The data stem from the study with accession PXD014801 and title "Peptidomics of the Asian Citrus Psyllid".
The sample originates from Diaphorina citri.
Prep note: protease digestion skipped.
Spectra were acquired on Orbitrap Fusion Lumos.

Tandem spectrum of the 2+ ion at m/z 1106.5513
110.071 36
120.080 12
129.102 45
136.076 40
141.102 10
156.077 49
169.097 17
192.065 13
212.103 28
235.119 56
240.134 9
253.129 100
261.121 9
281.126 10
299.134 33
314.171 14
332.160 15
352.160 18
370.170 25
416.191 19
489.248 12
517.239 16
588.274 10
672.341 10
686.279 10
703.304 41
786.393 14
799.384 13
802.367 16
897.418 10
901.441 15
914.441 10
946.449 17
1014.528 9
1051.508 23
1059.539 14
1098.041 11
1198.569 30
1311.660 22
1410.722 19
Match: PNSAFADVVIFHQNKQYPH - confident
Modifications: none; Bond coverage: 16 of 18; Order not shown by the fragments: P1-N2, K15-Q16
Peak labels: {"imm(H)": 110.071, "imm(F)": 120.080, "imm(Y)": 136.076, "y1": 156.077, "b2": 212.103, "y2-H2O": 235.119, "y2": 253.129, "YP internal": 261.121, "b3-H2O": 281.126, "b3": 299.134, "DVV internal": 314.171, "b4-H2O": 352.160, "b4": 370.170, "y3": 416.191, "b5": 517.239, "b6": 588.274, "y5": 672.341, "b7-NH3": 686.279, "b7": 703.304, "y6": 786.393, "b8": 802.367, "y7-NH3": 897.418, "b9": 901.441, "y7": 914.441, "b10": 1014.528, "y8": 1051.508, "parent-NH3 2+": 1098.041, "y9": 1198.569, "y10": 1311.660, "y11": 1410.722}